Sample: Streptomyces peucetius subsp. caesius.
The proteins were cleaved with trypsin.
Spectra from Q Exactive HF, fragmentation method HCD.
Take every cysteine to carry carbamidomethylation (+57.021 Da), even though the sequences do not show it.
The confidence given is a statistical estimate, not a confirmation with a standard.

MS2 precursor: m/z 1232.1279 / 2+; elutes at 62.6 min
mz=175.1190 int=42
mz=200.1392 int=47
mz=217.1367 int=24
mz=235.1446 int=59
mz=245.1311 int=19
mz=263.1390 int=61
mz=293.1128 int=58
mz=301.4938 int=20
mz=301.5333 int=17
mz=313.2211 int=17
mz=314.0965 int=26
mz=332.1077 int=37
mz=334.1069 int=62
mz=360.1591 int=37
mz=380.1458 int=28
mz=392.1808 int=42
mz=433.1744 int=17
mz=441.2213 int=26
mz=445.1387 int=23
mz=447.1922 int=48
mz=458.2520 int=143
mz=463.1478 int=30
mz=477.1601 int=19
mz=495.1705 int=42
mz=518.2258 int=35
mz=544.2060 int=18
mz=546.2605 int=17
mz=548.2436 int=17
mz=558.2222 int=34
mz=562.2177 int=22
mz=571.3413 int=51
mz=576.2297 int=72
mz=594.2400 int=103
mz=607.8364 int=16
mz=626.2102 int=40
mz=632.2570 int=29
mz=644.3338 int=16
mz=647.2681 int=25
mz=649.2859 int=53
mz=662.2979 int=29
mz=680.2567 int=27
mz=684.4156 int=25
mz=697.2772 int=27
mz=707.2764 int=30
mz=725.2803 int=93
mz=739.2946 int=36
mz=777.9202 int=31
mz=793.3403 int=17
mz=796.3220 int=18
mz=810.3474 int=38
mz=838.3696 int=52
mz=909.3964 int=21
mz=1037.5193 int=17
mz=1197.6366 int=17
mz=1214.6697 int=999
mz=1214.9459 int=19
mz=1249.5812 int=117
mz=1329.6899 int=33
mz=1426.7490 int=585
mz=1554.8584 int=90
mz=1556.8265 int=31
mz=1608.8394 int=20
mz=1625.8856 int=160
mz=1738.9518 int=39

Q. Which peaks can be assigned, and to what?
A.
175.1190,y1 +R
458.2520,y3 +PW
571.3413,y4 +L
684.4156,y5 +I
1214.6697,y10
607.8364,y10++
1329.6899,y11 +D
1426.7490,y12 +P
1554.8584,y13 +K
777.9202,y13++
1625.8856,y14 +A
1738.9518,y15 +I
263.1390,b2 +VY
392.1808,b3 +E
594.2400,b5 +SD
725.2803,b6 +M
838.3696,b7 +I
909.3964,b8 +A
1249.5812,b11 +KPD
441.2213,y3-NH3
1197.6366,y10-NH3
1608.8394,y14-NH3
245.1311,b2-H2O
576.2297,b5-H2O
707.2764,b6-H2O
235.1446,a2
200.1392,AK internal
293.1128,YE internal
313.2211,IAK internal
314.0965,ESD-H2O internal
332.1077,ESD internal
334.1069,SDM internal
360.1591,DMI internal
380.1458,YES internal
447.1922,SDMI internal
463.1478,ESDM internal
495.1705,YESD internal

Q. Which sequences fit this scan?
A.
  VYESDMIAKPDPGTFQILPWR | 99%

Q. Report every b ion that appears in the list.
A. b2, b3, b5, b6, b7, b8 and b11.

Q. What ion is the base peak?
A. The ion at m/z 1214.6697 is y10, corresponding to the last 10 residues (PGTFQILPWR), charge 1+.